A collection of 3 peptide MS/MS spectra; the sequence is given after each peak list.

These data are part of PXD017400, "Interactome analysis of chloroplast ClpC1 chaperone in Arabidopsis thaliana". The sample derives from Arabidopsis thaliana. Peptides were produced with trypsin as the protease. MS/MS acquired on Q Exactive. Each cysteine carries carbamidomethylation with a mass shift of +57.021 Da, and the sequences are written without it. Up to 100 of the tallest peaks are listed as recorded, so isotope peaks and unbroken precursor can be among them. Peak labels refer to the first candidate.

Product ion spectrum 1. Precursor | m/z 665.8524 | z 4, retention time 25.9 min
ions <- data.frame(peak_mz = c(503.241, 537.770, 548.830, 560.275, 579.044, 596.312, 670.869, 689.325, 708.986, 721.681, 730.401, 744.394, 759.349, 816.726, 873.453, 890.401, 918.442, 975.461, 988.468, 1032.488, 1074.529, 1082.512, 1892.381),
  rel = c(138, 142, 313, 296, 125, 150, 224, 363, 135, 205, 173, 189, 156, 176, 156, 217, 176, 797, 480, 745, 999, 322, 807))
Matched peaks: [(1074.529, "y9"), (975.461, "y8"), (548.830, "b11^2+"), (670.869, "b13^2+"), (744.394, "b14^2+"), (918.442, "y7"), (596.312, "int(PSKDAP)"), (537.770, "y9^2+")]
Interpretation: KVVISAPSKDAPM(ox)FVVGVNEHEYK
Confidence: 90%
Alternatives: none found
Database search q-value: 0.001

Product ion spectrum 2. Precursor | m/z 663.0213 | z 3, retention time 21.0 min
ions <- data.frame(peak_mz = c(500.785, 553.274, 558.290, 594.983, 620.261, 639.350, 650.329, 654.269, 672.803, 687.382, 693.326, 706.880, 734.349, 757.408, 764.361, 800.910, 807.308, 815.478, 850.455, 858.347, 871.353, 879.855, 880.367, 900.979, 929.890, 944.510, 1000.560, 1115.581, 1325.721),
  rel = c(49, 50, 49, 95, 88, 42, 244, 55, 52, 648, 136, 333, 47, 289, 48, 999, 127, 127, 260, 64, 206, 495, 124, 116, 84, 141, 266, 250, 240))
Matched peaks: [(800.910, "y16^2+"), (687.382, "y7"), (706.880, "y14^2+"), (757.408, "y15^2+"), (1000.560, "y10"), (850.455, "y17^2+"), (1115.581, "y11"), (1325.721, "y13"), (944.510, "y19^2+"), (815.478, "y8"), (900.979, "y18^2+"), (558.290, "y11^2+"), (500.785, "y10^2+"), (639.350, "int(PIDGQK)")]
Interpretation: VSTVSTSPIDGQKPGTSGLR
Confidence: 99%
Alternatives: none found
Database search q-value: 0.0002

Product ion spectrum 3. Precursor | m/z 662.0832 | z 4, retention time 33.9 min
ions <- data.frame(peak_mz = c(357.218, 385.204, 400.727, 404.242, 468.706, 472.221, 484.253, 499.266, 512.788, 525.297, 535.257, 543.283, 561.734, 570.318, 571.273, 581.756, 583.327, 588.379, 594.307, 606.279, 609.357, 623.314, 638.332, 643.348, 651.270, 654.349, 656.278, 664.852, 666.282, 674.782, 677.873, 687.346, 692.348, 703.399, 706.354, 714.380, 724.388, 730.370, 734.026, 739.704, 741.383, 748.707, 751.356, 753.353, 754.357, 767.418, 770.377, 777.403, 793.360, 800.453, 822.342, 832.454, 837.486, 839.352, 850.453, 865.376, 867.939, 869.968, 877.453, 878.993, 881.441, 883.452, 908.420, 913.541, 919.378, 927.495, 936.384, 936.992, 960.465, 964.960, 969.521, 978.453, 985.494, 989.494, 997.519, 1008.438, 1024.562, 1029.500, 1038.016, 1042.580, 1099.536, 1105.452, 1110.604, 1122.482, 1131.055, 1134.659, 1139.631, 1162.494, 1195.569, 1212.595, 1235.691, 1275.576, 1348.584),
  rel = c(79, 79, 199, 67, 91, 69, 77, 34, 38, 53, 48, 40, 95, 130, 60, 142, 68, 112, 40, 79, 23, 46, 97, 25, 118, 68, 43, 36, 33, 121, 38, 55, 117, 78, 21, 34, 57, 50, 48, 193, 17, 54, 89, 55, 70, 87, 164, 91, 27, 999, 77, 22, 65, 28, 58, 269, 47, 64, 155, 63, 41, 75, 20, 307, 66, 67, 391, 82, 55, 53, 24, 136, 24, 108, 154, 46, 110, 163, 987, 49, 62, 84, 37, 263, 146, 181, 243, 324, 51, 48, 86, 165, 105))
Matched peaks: [(800.453, "y7"), (1038.016, "y19^2+"), (913.541, "y8"), (1139.631, "y10"), (400.727, "y7^2+"), (1029.500, "y19-NH3^2+"), (1131.055, "y20^2+"), (570.318, "y10^2+"), (692.348, "y19^3+"), (588.379, "y5"), (1024.562, "y9-H2O"), (989.494, "y18^2+"), (606.279, "int(PGWGHA)"), (385.204, "b4"), (703.399, "y6"), (472.221, "int(DAVW)"), (654.349, "int(PDALKE)"), (1042.580, "y9"), (867.939, "y16^2+"), (512.788, "y9-H2O^2+"), (793.360, "b15-H2O^2+")]
Interpretation: VDAVWPGWGHASENPELPDALKEK
Confidence: 90%
Alternatives: none found
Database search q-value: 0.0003